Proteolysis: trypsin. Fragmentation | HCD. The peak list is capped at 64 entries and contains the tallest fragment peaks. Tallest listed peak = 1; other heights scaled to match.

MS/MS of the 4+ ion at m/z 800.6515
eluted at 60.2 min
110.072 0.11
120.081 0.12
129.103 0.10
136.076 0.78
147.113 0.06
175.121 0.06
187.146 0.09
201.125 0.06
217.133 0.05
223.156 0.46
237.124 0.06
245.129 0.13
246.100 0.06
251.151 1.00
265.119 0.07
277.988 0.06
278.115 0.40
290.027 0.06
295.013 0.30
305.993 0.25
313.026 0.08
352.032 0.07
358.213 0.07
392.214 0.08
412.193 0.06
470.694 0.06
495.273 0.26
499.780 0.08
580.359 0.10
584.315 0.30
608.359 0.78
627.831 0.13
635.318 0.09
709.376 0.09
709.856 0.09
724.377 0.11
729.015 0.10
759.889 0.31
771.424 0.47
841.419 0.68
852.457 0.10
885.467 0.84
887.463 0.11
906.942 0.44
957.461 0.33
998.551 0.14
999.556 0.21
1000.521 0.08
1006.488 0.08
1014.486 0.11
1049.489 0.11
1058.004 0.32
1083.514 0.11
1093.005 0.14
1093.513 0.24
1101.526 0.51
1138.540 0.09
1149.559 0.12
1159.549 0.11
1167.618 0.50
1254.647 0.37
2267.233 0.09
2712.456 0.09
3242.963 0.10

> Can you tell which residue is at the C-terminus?
Lysine, K.

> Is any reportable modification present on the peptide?
None to report.

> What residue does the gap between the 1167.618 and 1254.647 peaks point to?
The match is serine (S): gap 87.029, residue mass 87.032.

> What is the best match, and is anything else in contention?
HLPFIYNLSSNTMYTYSPAFKQFGSSAK - very strong

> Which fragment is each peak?
b2: 251.151
b7: 885.467
immonium Y: 136.076
b5: 608.359
b14++: 841.419
y20++: 1101.526
y11: 1167.618
b6: 771.424
a2: 223.156
y16++: 906.942
int(YN): 278.115
y12: 1254.647
y17++: 957.461
y19++: 1058.004
y11++: 584.315
b4: 495.273
y20-NH3++ 13C: 1093.513
y20-NH3++: 1093.005
b8: 998.551
int(PF): 245.129
y12++: 627.831
y21-NH3++: 1149.559
immonium F: 120.081
y18++: 1014.486
immonium H: 110.072
y19-NH3++: 1049.489
y1-H2O: 129.103
y8: 852.457
b11-NH3++: 635.318
y4: 392.214
b8++: 499.780
int(LPF): 358.213
int(YT): 265.119
int(YT-CO): 237.124
y1: 147.113
y2-NH3: 201.125
int(PF-CO): 217.133

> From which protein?
Glycogenin-2 (GYG2, O15488), residues 215 to 242.

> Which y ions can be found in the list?
y1, y4, y8, y11, y12, y16, y17, y18, y19 and y20.